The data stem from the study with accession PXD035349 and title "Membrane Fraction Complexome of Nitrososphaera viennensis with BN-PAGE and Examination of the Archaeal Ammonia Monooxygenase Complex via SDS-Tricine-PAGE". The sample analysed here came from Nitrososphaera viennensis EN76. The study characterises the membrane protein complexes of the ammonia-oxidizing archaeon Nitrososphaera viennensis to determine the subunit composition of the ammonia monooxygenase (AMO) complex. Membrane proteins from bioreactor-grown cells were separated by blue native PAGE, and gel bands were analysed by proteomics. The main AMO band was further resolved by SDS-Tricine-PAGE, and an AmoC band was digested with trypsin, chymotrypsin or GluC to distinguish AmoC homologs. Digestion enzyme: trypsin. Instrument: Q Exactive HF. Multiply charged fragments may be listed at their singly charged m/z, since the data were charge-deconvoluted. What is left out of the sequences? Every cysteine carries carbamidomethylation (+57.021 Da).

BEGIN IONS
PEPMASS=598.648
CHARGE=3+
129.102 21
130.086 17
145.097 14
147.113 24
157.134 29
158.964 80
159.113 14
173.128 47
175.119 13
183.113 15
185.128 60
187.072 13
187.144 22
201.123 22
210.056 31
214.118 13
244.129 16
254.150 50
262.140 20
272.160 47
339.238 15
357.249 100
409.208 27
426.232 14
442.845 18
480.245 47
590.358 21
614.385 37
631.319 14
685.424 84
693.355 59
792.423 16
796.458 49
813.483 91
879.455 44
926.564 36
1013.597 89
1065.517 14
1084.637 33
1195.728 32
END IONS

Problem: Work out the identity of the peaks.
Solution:
| m/z | ion |
|---|---|
| 693.355 | y6 |
| 254.150 | b3-18 |
| 173.128 | a2 |
| 480.245 | y4 |
| 272.160 | b3 |
| 879.455 | y8 |
| 409.208 | y3 |
| 147.113 | y1 |
| 201.123 | b2 |
| 129.102 | y1-18 |
| 262.140 | y2 |
| 130.086 | y1-17 |
| 792.423 | y7 |
| 244.129 | y2-18 |
| 183.113 | b2-18 |
| 1065.517 | y10 |
| 426.232 | b5-18 |

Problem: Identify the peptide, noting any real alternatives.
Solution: VTAATITAGESVNVAFDK
Est. probability: 99%

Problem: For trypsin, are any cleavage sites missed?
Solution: There are none.

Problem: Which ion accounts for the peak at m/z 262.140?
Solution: m/z 262.140 = y2; the last 2 residues (DK), charge 1+.

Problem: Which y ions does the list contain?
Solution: y1, y2, y3, y4, y6, y7, y8 and y10.